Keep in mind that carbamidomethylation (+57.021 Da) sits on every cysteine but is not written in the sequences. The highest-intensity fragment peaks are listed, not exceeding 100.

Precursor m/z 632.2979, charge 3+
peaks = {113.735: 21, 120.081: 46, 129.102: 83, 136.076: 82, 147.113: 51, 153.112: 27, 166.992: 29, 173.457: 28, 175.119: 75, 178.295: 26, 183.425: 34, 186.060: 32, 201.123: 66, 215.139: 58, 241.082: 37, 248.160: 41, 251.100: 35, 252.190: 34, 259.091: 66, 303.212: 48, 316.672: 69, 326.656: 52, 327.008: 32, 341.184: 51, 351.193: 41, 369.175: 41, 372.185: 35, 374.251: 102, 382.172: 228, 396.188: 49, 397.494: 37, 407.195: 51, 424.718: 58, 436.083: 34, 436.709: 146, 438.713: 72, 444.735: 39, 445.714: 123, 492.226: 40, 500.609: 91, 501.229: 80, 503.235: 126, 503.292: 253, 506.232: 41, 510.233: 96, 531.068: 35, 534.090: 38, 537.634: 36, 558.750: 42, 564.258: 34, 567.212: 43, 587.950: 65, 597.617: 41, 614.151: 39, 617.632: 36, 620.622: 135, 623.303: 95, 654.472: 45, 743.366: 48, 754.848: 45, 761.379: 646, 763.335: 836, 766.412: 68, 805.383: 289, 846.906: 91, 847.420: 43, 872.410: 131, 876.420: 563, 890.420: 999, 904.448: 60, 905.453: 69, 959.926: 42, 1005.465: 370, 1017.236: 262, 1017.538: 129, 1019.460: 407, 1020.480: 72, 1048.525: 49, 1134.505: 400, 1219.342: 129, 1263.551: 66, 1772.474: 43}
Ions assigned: 120.081: imm. F; 175.119: y(1); 241.082: EE-H2O internal; 259.091: EE internal; 303.212: y(2); 316.672: y(5)++; 372.185: y(6)-H2O++; 374.251: y(3); 382.172: b(6)++; 436.709: y(7)-H2O++; 438.713: b(7)++; 445.714: y(7)++; 501.229: y(8)-H2O++; 503.235: b(8)++; 503.292: y(4); 506.232: b(4); 510.233: y(8)++; 558.750: b(9)-H2O++; 743.366: y(6)-H2O; 761.379: y(6); 763.335: b(6); 846.906: y(13)++; 872.410: y(7)-H2O; 876.420: b(7); 890.420: y(7); 1005.465: b(8); 1019.460: y(8); 1134.505: b(9); 1263.551: b(10)
Leading candidate: N(+0.98)SFREQLEEEEEAKR
ID confidence: confident, 98%
Modified residues: deamidation on N1 | Molecular formula: C78H123N23O32 | Intensity explained: 66% | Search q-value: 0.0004 | Observed mass: 1893.872 Da | Order not fixed by the main ion series: N1-S2, F3-R4, E5-Q6

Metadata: Taxon: Mus musculus. Enzyme: trypsin. MS instrument: Orbitrap Fusion Lumos. Fragment m/z values are singly charged equivalents where a charge could be assigned, and as recorded otherwise.